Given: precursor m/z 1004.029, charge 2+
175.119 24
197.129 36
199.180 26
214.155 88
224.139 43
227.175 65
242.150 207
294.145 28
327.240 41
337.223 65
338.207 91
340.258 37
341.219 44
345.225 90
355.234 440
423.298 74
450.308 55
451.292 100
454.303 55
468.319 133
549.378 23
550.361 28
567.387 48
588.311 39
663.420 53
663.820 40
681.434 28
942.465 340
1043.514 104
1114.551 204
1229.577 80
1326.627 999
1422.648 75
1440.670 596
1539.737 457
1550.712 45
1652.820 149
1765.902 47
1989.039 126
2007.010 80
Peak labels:
175.12  y1 +R
345.23  y3 +AV
588.31  y5 +QD
942.47  y8 +PQE
1043.51  y9 +T
1114.55  y10 +A
1229.58  y11 +D
1326.63  y12 +P
663.82  y12^2
1440.67  y13 +N
1539.74  y14 +V
1652.82  y15 +I
1765.90  y16 +L
242.15  b2 +QL
355.23  b3 +L
468.32  b4 +I
567.39  b5 +V
681.43  b6 +N
224.14  b2-H2O
337.22  b3-H2O
338.21  b3-NH3
450.31  b4-H2O
451.29  b4-NH3
549.38  b5-H2O
550.36  b5-NH3
663.42  b6-H2O
214.16  a2
327.24  a3
199.18  internal-LL-CO
227.18  internal-LL
340.26  internal-LLI
Candidates:
- QLLIVNPDATPQEQDAVR, probability 99%
Modifications: none
Elemental formula: C86H143N25O30
Matched intensity: 89%
Bond coverage: 12 of 17
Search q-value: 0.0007
Source protein: t-SNARE coiled-coil homology domain-containing protein (SMACR_07823, A0A8S8ZLB6)
Taxon: Sordaria macrospora
Precursor neutral mass: 2006.043 Da

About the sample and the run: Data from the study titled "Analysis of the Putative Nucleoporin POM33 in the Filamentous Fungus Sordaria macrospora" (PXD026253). Sample species: Sordaria macrospora. The study asks which proteins interact with the putative nucleoporin POM33 in Sordaria macrospora, and whether it anchors the STRIPAK complex. TagRFP-T pulldowns from a POM33-TagRFP-T complemented deletion strain were compared with a free TagRFP-T control strain, with three biological replicates in two independent experiments, followed by label-free quantification. Conditions of this sample: material: mycelium; medium: biomalt maize medium (BMM), liquid; time: 3 days growth; extract: anti-TagRFP-T pulldown, in-gel tryptic digest. The peptides come from proteins digested with trypsin. The mass spectrometer used for acquisition was Q Exactive HF. Fragments with a clear isotope pattern were recalculated as singly charged ions.